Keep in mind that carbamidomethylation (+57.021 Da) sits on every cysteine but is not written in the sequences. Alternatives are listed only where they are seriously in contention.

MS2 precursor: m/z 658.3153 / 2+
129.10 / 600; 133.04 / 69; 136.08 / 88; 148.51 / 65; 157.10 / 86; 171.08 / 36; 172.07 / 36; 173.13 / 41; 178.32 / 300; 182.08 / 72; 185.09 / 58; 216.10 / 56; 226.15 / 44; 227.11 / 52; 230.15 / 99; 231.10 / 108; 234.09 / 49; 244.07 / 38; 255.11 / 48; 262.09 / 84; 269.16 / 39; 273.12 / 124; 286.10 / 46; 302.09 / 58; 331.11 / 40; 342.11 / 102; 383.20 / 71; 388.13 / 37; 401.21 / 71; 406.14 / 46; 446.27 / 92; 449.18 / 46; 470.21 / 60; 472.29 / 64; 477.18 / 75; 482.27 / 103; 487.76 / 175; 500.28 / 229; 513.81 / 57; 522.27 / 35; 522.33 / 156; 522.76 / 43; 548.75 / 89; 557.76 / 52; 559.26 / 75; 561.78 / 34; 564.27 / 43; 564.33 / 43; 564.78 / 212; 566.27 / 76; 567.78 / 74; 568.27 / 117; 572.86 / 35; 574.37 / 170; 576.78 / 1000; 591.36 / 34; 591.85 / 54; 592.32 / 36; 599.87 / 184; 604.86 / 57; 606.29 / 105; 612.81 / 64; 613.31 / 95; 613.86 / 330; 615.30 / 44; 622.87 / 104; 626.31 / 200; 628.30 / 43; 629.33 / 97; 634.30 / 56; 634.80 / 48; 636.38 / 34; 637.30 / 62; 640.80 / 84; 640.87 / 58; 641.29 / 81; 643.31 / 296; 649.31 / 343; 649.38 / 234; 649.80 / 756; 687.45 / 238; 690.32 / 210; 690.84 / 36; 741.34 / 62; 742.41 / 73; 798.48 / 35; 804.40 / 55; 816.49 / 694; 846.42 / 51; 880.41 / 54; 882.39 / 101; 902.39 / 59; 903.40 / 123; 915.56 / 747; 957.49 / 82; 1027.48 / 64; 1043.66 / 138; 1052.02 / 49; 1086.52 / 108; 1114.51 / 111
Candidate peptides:
  SPSFRDRKCY (prob. 0.99)
Elemental formula: C56H86N18O17S; Precursor error: +1.6 ppm; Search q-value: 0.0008; Source protein: CD5 antigen-like (CD5L, O43866); Residues: 292-301; Neutral mass: 1314.616 Da
Fragment assignments: {"133.04": "immonium C(cam)", "136.08": "immonium Y", "157.10": "a2", "182.08": "y1", "185.09": "b2", "342.11": "y2", "470.21": "y3", "487.76": "b8(2+)", "522.76": "y7(2+)", "557.76": "y8-NH3(2+)", "559.26": "b9-NH3(2+)", "566.27": "y8(2+)", "567.78": "b9(2+)", "606.29": "y9-NH3(2+)", "626.31": "y4", "649.31": "precursor-H2O(2+)", "649.80": "precursor-NH3(2+)", "690.32": "b6", "741.34": "y5", "846.42": "b7", "880.41": "y6-NH3", "957.49": "b8-NH3", "1027.48": "y7-NH3", "1114.51": "y8-NH3"}

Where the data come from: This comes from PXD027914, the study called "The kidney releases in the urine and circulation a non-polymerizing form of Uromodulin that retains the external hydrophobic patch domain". Source species: Homo sapiens. The sample: method: Orbitrap Fusion Lumos, chymotrypsin digest, EThcD. The digest was prepared with chymotrypsin. These are HCD spectra.